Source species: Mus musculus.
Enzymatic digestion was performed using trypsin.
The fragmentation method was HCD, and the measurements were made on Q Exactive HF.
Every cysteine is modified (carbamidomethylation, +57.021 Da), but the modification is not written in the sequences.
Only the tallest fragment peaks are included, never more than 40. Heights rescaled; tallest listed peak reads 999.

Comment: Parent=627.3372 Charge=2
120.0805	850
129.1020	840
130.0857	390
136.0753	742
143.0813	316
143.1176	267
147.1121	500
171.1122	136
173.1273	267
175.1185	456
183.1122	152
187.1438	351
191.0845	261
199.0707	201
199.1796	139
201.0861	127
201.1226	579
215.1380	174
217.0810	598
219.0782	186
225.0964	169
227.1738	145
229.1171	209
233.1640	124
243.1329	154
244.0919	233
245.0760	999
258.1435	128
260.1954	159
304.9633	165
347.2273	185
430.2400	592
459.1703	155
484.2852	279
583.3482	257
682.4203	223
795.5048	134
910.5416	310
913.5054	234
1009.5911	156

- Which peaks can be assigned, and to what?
  129.1020 y1-H2O | 130.0857 y1-NH3 | 147.1121 y1 | 217.0810 a2 | 245.0760 b2 | 260.1954 y2 | 347.2273 y3 | 459.1703 b4 | 484.2852 y4 | 583.3482 y5 | 682.4203 y6 | 795.5048 y7 | 1009.5911 y9

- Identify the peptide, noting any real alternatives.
  N(deam)EVDLVVHSLK, fairly high

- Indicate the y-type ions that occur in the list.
  y1, y2, y3, y4, y5, y6, y7 and y9.

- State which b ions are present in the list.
  b2 and b4.